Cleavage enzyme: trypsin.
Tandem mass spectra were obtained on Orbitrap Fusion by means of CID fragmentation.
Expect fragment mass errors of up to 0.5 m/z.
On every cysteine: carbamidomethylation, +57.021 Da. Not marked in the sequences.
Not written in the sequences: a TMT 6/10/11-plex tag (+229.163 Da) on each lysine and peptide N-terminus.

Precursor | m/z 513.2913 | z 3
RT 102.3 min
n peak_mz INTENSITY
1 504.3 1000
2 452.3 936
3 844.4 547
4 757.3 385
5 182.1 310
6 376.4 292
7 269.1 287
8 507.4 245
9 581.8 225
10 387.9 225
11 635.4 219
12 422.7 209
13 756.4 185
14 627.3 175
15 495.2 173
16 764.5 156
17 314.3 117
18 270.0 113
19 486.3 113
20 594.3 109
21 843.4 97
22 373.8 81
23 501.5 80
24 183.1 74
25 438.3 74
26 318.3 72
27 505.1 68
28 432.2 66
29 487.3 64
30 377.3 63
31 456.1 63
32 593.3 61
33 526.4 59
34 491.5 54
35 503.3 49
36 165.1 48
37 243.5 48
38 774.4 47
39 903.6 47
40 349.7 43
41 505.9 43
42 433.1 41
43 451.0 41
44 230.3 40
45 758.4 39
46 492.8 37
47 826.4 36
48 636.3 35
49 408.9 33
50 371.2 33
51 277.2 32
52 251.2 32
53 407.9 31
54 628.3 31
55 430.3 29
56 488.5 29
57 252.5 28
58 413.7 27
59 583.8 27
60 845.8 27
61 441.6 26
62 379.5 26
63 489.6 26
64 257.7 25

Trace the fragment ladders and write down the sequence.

Precursor m/z 513.2913 at 3+ works out to 1536.852 Da neutral mass.

y ladder (C-terminus first), start = water + proton (19.018):
y1 376.4: +357.4 = K(+229.16)
y2 504.3: +127.9 = Q
y3 635.4: +131.1 = M
y4 764.5: +129.1 = E
Last y -> MH+ (whole peptide): 773.4 = an unresolved gap

The b series goes from the N-terminus, and its starting value is a proton (1.007):
b? 627.3: +626.3 = an unresolved gap
b? 774.4: +147.1 = F
b? 903.6: +129.2 = E
Last b ion to MH+ minus water: 616.2 = an unresolved gap

Partial sequence: [gap 626.3]FEMQK.

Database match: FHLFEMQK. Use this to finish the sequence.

(+229.16)-FHL weighs 626.374, for the gap of 626.3.
The peptide's calculated mass is 1536.853 Da.

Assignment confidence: 99%
Ion assignments: 376.4 y1 +K; 504.3 y2 +Q; 635.4 y3 +M; 764.5 y4 +E; 627.3 b3 +FHL; 314.3 b3²⁺; 774.4 b4 +F; 387.9 b4²⁺; 903.6 b5 +E; 452.3 b5²⁺; 373.8 y4-H2O²⁺; 756.4 b4-H2O; 486.3 a2 or y2-H2O; 581.8 b7²⁺ or y7²⁺; 507.4 p-H2O³⁺; 505.1 y2 M+1; 628.3 b3 M+1; 636.3 y3 M+1